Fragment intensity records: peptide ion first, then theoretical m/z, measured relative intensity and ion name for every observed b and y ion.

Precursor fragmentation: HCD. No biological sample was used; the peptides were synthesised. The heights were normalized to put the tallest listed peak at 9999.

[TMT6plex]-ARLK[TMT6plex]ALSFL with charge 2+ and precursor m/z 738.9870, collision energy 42
    132.102=600 "y1"
    279.170=2300 "y2"
    301.207=9999 "b1"
    457.308=5000 "b2"
    464.329=3000 "b4^2"
    499.847=6000 "b5^2"
    556.389=5800 "b6^2"
    570.393=3200 "b3"
    599.905=7299 "b7^2"
    673.440=3000 "b8^2"
    907.581=1999 "y6"
    927.650=1100 "b4"
    998.688=1600 "b5"
    1020.665=1100 "y7"
    1198.804=900 "b7"

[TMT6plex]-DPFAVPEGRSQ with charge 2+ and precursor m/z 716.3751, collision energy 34
    147.076=400 "y1"
    234.108=700 "y2"
    345.197=9999 "b1"
    390.210=100 "y3"
    442.250=300 "b2"
    447.231=2600 "y4"
    589.318=900 "b3"
    599.825=900 "b9^2"
    643.341=400 "b10^2"
    660.355=3401 "b4"
    673.326=2800 "y6"
    759.424=2700 "b5"
    772.395=600 "y7"
    843.432=600 "y8"
    985.519=400 "b7"
    990.500=200 "y9"
    1042.541=200 "b8"
    1087.553=5800 "y10"

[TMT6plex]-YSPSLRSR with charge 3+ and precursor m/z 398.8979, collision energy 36
    175.119=9301 "y1"
    209.630=100 "y3^2"
    262.151=2300 "y2"
    266.172=600 "y4^2"
    358.214=2400 "y6^2"
    393.234=5297 "b1"
    401.730=3300 "y7^2"
    418.252=200 "y3"
    467.271=700 "b6^2"
    480.266=9999 "b2"
    618.368=400 "y5"
    664.350=2199 "b4"
    715.421=1000 "y6"
    777.434=300 "b5"
    802.453=900 "y7"

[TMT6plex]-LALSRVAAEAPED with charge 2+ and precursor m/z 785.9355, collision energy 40
    134.045=400 "y1"
    263.087=1500 "y2"
    343.254=4799 "b1"
    360.140=9999 "y3"
    414.291=4199 "b2"
    431.177=1200 "y4"
    435.292=500 "b6^2"
    470.811=1300 "b7^2"
    506.329=1700 "b8^2"
    527.375=3401 "b3"
    570.851=9198 "b9^2"
    606.369=2199 "b10^2"
    614.407=1200 "b4"
    654.896=900 "b11^2"
    719.417=1000 "b12^2"
    770.509=600 "b5"
    940.614=300 "b7"
    1011.651=500 "b8"
    1044.496=500 "y10"
    1140.694=3100 "b9"
    1157.580=700 "y11"
    1211.731=800 "b10"
    1228.617=1700 "y12"

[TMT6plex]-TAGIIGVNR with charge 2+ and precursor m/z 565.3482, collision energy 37
    175.119=5898 "y1"
    289.162=500 "y2"
    331.218=2600 "b1"
    388.230=400 "y3"
    402.255=1400 "b2"
    445.252=1400 "y4"
    459.276=3999 "b3"
    558.336=1600 "y5"
    572.361=9999 "b4"
    671.420=800 "y6"
    685.445=3300 "b5"
    728.441=3000 "y7"
    742.466=9398 "b6"
    799.478=4799 "y8"
    841.534=2300 "b7"
    955.577=3000 "b8"

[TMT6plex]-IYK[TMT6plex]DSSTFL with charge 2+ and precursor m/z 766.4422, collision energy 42
    132.102=200 "y1"
    279.170=900 "y2"
    343.254=6000 "b1"
    489.805=9999 "b4^2"
    506.318=3000 "b2"
    533.321=2400 "b5^2"
    576.837=3200 "b6^2"
    627.361=1800 "b7^2"
    700.895=300 "b8^2"
    1026.567=700 "y7"
    1152.667=300 "b6"
    1189.630=1100 "y8"

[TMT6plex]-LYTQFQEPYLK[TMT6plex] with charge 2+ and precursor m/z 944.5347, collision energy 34
    343.254=6601 "b1"
    376.276=7900 "y1"
    489.360=2500 "y2"
    506.318=4399 "b2"
    607.365=2800 "b3"
    652.423=600 "y3"
    735.424=3300 "b4"
    749.476=9999 "y4"
    878.518=1600 "y5"
    882.492=1899 "b5"
    1006.577=1100 "y6"
    1010.551=2099 "b6"
    1139.593=2900 "b7"
    1153.646=1100 "y7"
    1281.704=600 "y8"
    1382.752=400 "y9"

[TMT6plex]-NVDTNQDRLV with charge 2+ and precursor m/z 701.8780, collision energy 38
    231.170=1200 "y2"
    344.213=5600 "b1"
    387.271=7997 "y3"
    443.282=2800 "b2"
    502.298=800 "y4"
    558.308=9999 "b3"
    586.797=4799 "b8^2"
    630.357=800 "y5"
    643.339=800 "b9^2"
    659.356=2400 "b4"
    744.400=800 "y6"
    773.399=2400 "b5"
    845.448=6801 "y7"
    901.458=800 "b6"
    960.474=1999 "y8"
    1016.485=2800 "b7"
    1059.543=1200 "y9"

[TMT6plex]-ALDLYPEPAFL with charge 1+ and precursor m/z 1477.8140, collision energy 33
    279.170=600 "y2"
    301.207=1200 "b1"
    414.291=1100 "b2"
    447.260=2099 "y4"
    529.318=9999 "b3"
    642.402=7900 "b4"
    673.356=700 "y6"
    805.466=7597 "b5"
    836.419=300 "y7"
    902.518=400 "b6"
    1031.561=1800 "b7"
    1199.651=300 "b9"
    1346.719=200 "b10"

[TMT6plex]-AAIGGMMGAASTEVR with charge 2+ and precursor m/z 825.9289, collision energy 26
    175.119=3501 "y1"
    274.187=9999 "y2"
    301.207=5497 "b1"
    372.244=6098 "b2"
    485.328=9301 "b3"
    542.350=2500 "b4"
    591.310=1200 "y5"
    599.371=1000 "b5"
    730.412=2300 "b6"
    790.405=1999 "y8"
    861.452=2400 "b7"
    918.474=1000 "b8"
    921.446=1800 "y9"
    989.511=1000 "b9"
    1052.486=800 "y10"
    1060.548=1400 "b10"
    1166.529=5400 "y12"
    1279.613=1999 "y13"
    1350.650=2300 "y14"
    1377.670=2199 "b13"